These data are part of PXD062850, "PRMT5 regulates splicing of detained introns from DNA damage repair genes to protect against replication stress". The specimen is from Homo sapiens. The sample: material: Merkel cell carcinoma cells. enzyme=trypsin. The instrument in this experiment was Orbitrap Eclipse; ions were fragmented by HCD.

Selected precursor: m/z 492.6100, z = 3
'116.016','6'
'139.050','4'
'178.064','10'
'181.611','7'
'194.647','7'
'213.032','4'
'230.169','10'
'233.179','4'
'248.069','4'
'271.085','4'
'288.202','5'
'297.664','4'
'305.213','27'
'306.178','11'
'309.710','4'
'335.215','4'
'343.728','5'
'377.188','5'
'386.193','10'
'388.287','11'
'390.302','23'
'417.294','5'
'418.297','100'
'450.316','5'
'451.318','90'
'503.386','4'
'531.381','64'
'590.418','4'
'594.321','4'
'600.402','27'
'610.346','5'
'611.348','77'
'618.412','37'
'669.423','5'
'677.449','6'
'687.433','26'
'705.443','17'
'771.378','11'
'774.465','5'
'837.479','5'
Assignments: [(248.07, "internal SC(cam)"), (297.66, "y2-NH3^2"), (305.21, "cleaved tag"), (306.18, "y2^2"), (386.19, "y3^2"), (390.30, "a1"), (418.30, "b1"), (451.32, "y1"), (503.39, "a2"), (531.38, "b2"), (590.42, "a3"), (594.32, "y2-NH3"), (600.40, "b3-H2O"), (611.35, "y2"), (618.41, "b3"), (677.45, "a4"), (687.43, "b4-H2O"), (705.44, "b4"), (771.38, "y3")]
Possible sequences:
  (tmtpro)-ILSSC(cam)C(cam)K(tmtpro)	very strong, 99%
Modified residues: a TMTpro tag on the N-terminus, carbamidomethylation on C5, carbamidomethylation on C6 and a TMTpro tag on K7
Calculated mass: 1474.8133 Da
Intensity explained: 82%
Source protein: Syntaxin-binding protein 2 (STXBP2, Q15833)
Residues: 40-46
Protein's organism: Homo sapiens
Observed mass: 1474.808 Da